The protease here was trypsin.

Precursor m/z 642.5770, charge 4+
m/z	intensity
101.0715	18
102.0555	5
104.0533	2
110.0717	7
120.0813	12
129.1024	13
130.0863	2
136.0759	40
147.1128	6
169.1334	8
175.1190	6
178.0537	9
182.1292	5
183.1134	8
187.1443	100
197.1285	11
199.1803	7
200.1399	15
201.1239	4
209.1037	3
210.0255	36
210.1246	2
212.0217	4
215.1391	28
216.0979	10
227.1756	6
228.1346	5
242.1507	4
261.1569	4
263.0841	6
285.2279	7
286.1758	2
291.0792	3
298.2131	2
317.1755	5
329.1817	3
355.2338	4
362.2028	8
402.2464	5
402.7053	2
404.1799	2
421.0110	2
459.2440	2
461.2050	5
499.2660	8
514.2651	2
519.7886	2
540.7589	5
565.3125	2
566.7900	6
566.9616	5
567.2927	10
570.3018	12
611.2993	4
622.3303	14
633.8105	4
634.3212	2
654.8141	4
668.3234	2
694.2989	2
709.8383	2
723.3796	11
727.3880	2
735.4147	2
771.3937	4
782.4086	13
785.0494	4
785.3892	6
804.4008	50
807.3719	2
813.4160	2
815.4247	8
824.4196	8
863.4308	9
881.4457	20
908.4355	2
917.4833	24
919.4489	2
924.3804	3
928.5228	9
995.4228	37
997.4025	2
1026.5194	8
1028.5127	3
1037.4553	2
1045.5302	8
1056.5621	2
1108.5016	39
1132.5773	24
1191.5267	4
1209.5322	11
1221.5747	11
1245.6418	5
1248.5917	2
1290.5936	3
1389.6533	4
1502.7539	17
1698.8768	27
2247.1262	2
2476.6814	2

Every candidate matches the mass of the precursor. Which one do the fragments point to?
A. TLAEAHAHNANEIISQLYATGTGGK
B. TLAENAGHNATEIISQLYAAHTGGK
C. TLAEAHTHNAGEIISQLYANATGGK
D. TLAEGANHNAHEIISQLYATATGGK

B fits best. Counting the matched b and y ions gives 6 for A, 19 for B, 6 for C and 7 for D.

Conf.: 99%
Peak assignments: immonium Q 101.0715, immonium E 102.0555, immonium H 110.0717, y1-H2O 129.1024, y1-NH3 130.0863, immonium Y 136.0759, y1 147.1128, internal-IS-H2O 183.1134, a2 187.1443, b2-H2O 197.1285, internal-II-CO 199.1803, internal-IS 201.1239, internal-AH 209.1037, b2 215.1391, internal-SQ 216.0979, internal-II 227.1756, internal-QL 242.1507, y3 261.1569, b3 286.1758, internal-ISQ 329.1817, y4 362.2028, y8 2+ 402.7053, y9 2+ 459.2440, y5 499.2660, y10-H2O 2+ 514.2651, b11 2+ 540.7589, y11 2+ 566.7900, y6 570.3018, b14-NH3 2+ 709.8383, y23 3+ 785.0494, y23 3+ iso1 785.3892, y8 804.4008, b9 908.4355, y9 917.4833, b20-NH3 2+ 1026.5194, y10-NH3 1028.5127, y10 1045.5302, y11 1132.5773, b12-H2O 1191.5267, b12 1209.5322, y12 1245.6418